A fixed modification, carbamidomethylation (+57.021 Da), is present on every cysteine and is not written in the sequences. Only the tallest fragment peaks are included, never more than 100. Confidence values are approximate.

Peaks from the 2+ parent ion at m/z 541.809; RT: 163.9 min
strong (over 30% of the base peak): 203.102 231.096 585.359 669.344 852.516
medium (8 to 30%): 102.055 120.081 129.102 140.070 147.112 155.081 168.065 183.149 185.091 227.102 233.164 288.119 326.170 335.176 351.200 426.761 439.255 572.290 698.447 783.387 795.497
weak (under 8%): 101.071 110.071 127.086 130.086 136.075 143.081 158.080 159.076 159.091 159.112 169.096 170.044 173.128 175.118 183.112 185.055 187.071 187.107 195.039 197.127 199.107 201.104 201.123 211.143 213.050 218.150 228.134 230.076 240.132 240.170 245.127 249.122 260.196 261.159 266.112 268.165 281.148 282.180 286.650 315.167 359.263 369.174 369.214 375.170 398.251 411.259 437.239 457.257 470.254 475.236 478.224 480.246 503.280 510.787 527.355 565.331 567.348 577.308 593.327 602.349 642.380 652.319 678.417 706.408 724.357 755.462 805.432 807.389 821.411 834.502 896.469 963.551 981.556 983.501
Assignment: TEGPIPEVLK
How sure: secure
Runners-up: none found
Modifications: none
Calculated mass: 1081.6019 Da
Cleavages seen: 8 of 9
Protein: Cathepsin D (CTSD, P07339)
Precursor neutral mass: 1081.603 Da
Stretches of unproven order: P6-E7
Assignments:
m/z 102.055: Imm-E
m/z 127.086: int(GP-28)
m/z 129.102: y1-18
m/z 130.086: y1-17
m/z 147.112: y1
m/z 155.081: int(GP)
m/z 159.076: int(EG-28)
m/z 183.149: int(PI-28)
m/z 187.071: int(EG)
m/z 199.107: int(PE-28)
m/z 203.102: a2
m/z 211.143: int(PI)
m/z 227.102: int(PE)
m/z 231.096: b2
m/z 260.196: y2
m/z 268.165: int(GPI)
m/z 288.119: b3
m/z 326.170: int(PEV)
m/z 359.263: y3
m/z 398.251: y7^2
m/z 426.761: y8^2
m/z 437.239: int(PIPE)
m/z 439.255: int(IPEV)
m/z 480.246: b5-18
m/z 567.348: y5-18
m/z 585.359: y5
m/z 698.447: y6
m/z 724.357: b7
m/z 795.497: y7
m/z 834.502: y8-18
m/z 852.516: y8
m/z 963.551: y9-18
m/z 981.556: y9

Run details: This one is from Homo sapiens. Experimental condition: fraction: 02. Fragmentation mode: HCD.